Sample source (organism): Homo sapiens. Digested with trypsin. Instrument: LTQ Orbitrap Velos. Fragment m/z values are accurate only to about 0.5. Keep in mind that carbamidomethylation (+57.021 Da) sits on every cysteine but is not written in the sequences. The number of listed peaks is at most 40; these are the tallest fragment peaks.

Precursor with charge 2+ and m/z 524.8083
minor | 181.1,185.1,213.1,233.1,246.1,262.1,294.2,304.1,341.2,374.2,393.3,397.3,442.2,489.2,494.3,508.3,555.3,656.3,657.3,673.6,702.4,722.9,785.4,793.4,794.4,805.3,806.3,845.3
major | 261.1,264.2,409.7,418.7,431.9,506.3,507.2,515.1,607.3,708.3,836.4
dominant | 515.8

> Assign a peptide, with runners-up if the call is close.
LVQTPLTDR(+6) (0.99)

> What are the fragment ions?
| m/z | ion |
|---|---|
| 181.1 | y1 |
| 397.3 | y3 |
| 607.3 | y5 |
| 304.1 | y5^2 |
| 708.3 | y6 |
| 836.4 | y7 |
| 418.7 | y7^2 |
| 213.1 | b2 |
| 341.2 | b3 |
| 442.2 | b4 |
| 185.1 | a2 |
| 515.8 | prec-H2O^2 |